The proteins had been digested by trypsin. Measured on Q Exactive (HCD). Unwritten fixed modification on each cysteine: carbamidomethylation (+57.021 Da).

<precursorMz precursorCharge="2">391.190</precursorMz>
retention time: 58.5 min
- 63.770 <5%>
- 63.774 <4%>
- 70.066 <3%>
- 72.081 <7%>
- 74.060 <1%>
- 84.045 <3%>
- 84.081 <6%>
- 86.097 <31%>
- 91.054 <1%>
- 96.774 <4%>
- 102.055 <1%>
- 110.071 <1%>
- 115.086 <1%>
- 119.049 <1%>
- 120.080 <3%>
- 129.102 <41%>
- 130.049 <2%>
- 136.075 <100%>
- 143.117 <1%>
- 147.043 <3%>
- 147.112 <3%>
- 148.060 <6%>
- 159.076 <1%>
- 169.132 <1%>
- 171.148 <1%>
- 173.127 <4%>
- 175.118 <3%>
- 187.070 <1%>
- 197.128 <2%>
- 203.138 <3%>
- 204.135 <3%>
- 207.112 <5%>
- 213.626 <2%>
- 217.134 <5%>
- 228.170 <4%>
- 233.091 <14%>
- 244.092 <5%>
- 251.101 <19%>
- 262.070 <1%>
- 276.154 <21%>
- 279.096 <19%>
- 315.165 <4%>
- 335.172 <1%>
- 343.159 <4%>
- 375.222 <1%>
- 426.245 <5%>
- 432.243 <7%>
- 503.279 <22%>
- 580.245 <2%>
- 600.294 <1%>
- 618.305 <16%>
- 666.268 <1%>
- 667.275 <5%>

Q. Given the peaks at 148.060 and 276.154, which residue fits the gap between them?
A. Here the gap is 128.094, a match for lysine (K) with its residue mass of 128.095.

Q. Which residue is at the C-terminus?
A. Glutamate (E).

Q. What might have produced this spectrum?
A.
- YDAGVKE | 99%

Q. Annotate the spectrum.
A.
immonium V 72.081
immonium E-H2O 84.045
immonium K-NH3 84.081
immonium E 102.055
y1-H2O 130.049
immonium Y 136.075
y1 148.060
DA-CO internal 159.076
DA internal 187.070
VK internal 228.170
DAG internal 244.092
a2 251.101
y2 276.154
b2 279.096
DAGV internal 343.159
y3 375.222
y4 432.243
y5 503.279
y6-H2O 600.294
y6 618.305

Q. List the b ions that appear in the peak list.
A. b2.

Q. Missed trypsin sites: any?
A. 1; cleavage was missed after K6.